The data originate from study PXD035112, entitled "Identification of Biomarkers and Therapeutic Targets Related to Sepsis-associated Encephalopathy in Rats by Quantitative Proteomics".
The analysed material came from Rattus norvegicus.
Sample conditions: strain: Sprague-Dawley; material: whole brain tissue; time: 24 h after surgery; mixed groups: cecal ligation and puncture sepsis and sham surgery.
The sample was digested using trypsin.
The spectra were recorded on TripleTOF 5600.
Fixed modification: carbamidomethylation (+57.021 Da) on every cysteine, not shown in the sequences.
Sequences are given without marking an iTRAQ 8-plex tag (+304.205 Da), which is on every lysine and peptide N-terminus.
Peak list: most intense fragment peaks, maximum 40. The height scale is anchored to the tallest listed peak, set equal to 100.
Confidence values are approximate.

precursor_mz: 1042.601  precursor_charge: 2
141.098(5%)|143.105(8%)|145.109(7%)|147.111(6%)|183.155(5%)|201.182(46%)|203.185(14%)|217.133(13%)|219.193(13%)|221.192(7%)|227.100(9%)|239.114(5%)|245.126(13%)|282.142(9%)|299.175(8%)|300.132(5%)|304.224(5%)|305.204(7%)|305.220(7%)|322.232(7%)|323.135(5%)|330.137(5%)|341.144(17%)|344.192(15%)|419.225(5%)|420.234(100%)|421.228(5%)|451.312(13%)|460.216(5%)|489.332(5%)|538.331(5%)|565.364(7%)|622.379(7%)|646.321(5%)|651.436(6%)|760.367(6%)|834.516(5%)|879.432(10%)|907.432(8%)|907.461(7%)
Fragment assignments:
ion	m/z
y1	451.31
y3	622.38
y5	834.52
b1	420.23
b3	646.32
b4	760.37
b5	907.43
PEN internal	341.14
PFV internal	344.19
Ranking:
- DPENFPFVVLGNK | 0.99
Explained intensity: 40%
Cleavages seen: 7 of 12